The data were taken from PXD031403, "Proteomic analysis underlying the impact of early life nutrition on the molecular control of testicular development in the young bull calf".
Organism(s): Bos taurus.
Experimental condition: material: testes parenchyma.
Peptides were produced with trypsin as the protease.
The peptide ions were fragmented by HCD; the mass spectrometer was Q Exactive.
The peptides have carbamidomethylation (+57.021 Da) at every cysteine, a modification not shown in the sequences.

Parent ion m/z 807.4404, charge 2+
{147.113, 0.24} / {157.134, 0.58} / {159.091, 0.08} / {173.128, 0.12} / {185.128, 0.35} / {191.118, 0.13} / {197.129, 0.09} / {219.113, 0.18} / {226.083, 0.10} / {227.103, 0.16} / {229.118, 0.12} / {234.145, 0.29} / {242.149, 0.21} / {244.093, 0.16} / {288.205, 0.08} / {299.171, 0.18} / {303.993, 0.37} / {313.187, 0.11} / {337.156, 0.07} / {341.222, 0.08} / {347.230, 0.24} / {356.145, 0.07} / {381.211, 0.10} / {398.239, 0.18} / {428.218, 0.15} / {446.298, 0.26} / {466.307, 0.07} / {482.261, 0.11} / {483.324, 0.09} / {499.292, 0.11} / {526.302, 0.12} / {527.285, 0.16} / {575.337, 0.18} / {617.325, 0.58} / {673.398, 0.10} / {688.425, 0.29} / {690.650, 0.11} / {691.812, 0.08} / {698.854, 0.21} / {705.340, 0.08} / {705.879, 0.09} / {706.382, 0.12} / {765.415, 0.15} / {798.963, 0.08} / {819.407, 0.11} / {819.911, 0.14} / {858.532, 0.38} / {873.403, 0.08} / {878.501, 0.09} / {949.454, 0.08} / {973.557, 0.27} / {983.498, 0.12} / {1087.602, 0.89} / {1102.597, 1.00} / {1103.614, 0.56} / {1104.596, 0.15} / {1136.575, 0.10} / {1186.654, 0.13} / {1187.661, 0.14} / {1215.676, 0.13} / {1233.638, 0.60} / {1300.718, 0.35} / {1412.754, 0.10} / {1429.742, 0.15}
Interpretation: AIQN(+0.98)VNDGILEVLSK
P(correct): 60%
Competing matches: AIQ(+0.98)NVNDGILEVLSK (35%)
Measured neutral mass: 1612.866 Da
Peak annotations for the first candidate: {"y1": 147.113, "a2": 157.134, "b2": 185.128, "y2": 234.145, "b3": 313.187, "y3": 347.230, "b4": 428.218, "y4": 446.298, "b5": 527.285, "y5": 575.337, "y6": 688.425, "y13-H2O++": 706.382, "y8": 858.532, "y9": 973.557, "y10": 1087.602, "y13": 1429.742}